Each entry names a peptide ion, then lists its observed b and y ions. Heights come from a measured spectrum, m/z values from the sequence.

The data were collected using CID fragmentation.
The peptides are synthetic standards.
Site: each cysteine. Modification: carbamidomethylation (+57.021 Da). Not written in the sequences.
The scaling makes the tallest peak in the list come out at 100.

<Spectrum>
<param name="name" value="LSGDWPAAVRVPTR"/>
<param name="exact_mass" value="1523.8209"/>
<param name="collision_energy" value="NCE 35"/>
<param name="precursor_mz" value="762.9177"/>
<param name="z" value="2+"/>
<mz>258.145 276.167 373.172 373.219 435.269 472.288 483.796 527.277 559.251 576.812 576.835 625.338 628.389 634.349 656.304 662.860 706.376 727.341 727.457 798.378 798.494 869.532 897.446 966.584 1053.548 1152.616 1152.664 1249.669 1267.691 1324.712 1350.716 1411.744</mz>
<intensity>1 1 3 3 1 2 6 1 2 100 100 2 1 1 1 1 3 2 2 1 1 1 1 2 1 2 2 1 1 1 2 1</intensity>
<annotation>"b3" "y2" "b4" "y3" "y8²⁺" "y4" "y9²⁺" "b10²⁺" "b5" "b11²⁺" "y10²⁺" "b12²⁺" "y5" "y11²⁺" "b6" "y12²⁺" "y13²⁺" "b7" "y6" "b8" "y7" "y8" "b9" "y9" "b10" "b11" "y10" "b12" "y11" "y12" "b13" "y13"</annotation>
</Spectrum>

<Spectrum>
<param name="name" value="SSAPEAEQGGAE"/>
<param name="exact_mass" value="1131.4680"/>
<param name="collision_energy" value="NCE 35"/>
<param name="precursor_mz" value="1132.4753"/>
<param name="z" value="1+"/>
<mz>333.140 461.199 472.204 543.241 590.242 661.279 672.284 790.321 800.342 857.364 887.374 914.385 958.411 985.422 1045.443</mz>
<intensity>1 7 1 3 5 10 6 1 14 8 100 10 29 40 1</intensity>
<annotation>"y4" "y5" "b5" "b6" "y6" "y7" "b7" "y8" "b8" "b9" "y9" "b10" "y10" "b11" "y11"</annotation>
</Spectrum>

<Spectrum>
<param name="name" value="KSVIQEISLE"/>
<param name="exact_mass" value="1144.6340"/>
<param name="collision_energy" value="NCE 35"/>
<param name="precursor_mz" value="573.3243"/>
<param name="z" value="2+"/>
<mz>216.134 261.145 315.203 343.198 348.177 399.740 428.287 443.256 461.261 499.798 556.345 590.303 685.388 718.362 798.472 831.446 885.504 930.514 998.588 1017.546</mz>
<intensity>1 24 4 1 32 1 36 10 12 24 22 16 18 26 100 8 56 1 100 1</intensity>
<annotation>"b2" "y2" "b3" "b6²⁺" "y3" "b7²⁺" "b4" "b8²⁺" "y4" "b9²⁺" "b5" "y5" "b6" "y6" "b7" "y7" "b8" "y8" "b9" "y9"</annotation>
</Spectrum>

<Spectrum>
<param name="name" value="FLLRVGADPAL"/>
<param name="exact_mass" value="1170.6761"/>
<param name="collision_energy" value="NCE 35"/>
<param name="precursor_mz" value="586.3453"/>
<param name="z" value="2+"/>
<mz>203.139 261.160 300.192 315.210 343.721 374.244 379.240 415.219 436.753 456.269 485.279 486.256 512.811 520.798 530.345 543.277 629.413 642.346 686.435 757.472 798.447 872.499 911.531 969.552 1024.615 1040.589</mz>
<intensity>2 9 50 1 1 2 1 17 2 4 13 7 1 100 15 9 14 11 9 24 10 83 23 3 1 8</intensity>
<annotation>"y2" "b2" "y3" "b5²⁺" "b6²⁺" "b3" "b7²⁺" "y4" "b8²⁺" "y9²⁺" "b9²⁺" "y5" "y10²⁺" "b10²⁺" "b4" "y6" "b5" "y7" "b6" "b7" "y8" "b8" "y9" "b9" "y10" "b10"</annotation>
</Spectrum>

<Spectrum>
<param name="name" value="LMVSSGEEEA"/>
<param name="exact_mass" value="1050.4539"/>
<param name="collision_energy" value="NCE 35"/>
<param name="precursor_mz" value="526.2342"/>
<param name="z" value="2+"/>
<mz>219.098 245.132 344.200 348.140 431.232 477.183 534.204 575.286 621.236 704.328 708.268 807.337 833.371 938.377 962.414</mz>
<intensity>7 55 100 10 9 9 2 3 7 21 65 33 24 1 35</intensity>
<annotation>"y2" "b2" "b3" "y3" "b4" "y4" "y5" "b6" "y6" "b7" "y7" "y8" "b8" "y9" "b9"</annotation>
</Spectrum>

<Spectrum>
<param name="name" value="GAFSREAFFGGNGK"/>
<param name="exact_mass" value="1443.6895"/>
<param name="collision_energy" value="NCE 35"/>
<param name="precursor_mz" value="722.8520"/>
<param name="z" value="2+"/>
<mz>204.134 276.134 318.177 360.177 363.166 375.199 399.201 432.220 507.246 519.267 535.756 541.773 564.267 579.289 585.289 621.289 648.310 649.799 658.823 694.341 719.347 726.357 797.394 866.416 926.437 1013.484 1070.505 1082.538 1127.527 1169.570 1241.570 1298.591 1316.638</mz>
<intensity>2 3 8 1 1 13 2 47 1 20 2 4 3 59 11 2 24 18 32 11 2 3 20 96 15 100 33 2 27 7 37 25 19</intensity>
<annotation>"y2" "b3" "y3" "b7²⁺" "b4" "y4" "y8²⁺" "y5" "b9²⁺" "b5" "b10²⁺" "y10²⁺" "b11²⁺" "y6" "y11²⁺" "b12²⁺" "b6" "b13²⁺" "y12²⁺" "y13²⁺" "b7" "y7" "y8" "b8" "y9" "b9" "b10" "y10" "b11" "y11" "b12" "b13" "y12"</annotation>
</Spectrum>